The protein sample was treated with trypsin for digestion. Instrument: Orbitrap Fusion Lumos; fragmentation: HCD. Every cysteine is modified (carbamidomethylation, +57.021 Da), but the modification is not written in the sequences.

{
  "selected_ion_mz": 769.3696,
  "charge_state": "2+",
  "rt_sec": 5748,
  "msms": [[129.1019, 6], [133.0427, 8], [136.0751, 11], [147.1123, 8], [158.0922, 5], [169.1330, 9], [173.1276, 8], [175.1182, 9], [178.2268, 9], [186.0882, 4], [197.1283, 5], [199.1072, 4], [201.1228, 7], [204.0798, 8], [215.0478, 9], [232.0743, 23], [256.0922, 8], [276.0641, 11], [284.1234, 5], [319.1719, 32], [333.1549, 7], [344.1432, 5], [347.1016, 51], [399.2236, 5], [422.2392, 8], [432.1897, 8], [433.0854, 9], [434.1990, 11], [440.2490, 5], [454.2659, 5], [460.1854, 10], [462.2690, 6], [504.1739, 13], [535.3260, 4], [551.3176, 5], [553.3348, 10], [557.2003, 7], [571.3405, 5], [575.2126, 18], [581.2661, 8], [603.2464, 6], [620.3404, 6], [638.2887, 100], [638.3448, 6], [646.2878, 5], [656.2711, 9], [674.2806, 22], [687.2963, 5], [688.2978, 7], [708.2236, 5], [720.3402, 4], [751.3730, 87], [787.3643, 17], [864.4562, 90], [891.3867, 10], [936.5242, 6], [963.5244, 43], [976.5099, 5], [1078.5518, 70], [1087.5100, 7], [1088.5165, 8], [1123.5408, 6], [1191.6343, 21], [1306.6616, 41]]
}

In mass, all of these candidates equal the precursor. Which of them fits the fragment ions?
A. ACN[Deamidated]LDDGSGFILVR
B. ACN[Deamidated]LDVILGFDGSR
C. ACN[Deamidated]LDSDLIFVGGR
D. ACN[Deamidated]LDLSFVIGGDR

Answer: B
Matched ions (b and y): 9 for A, 17 for B, 9 for C and 10 for D.

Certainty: confident
What each peak is: 133.0427: imm. C(cam), 158.0922: y1-NH3, 175.1182: y1, 204.0798: a2, 232.0743: b2, 276.0641: CN[Deamidated] internal, 319.1719: y3, 344.1432: N[Deamidated]LD internal, 347.1016: b3, 432.1897: a4, 434.1990: y4, 460.1854: b4, 504.1739: CN[Deamidated]LD internal, 557.2003: b5-H2O, 575.2126: b5, 581.2661: y5, 638.2887: y6, 646.2878: a6, 656.2711: b6-H2O, 674.2806: b6, 751.3730: y7, 787.3643: b7, 864.4562: y8, 963.5244: y9, 1078.5518: y10, 1087.5100: b10-NH3, 1088.5165: b10-NH3 M+1, 1191.6343: y11, 1306.6616: y12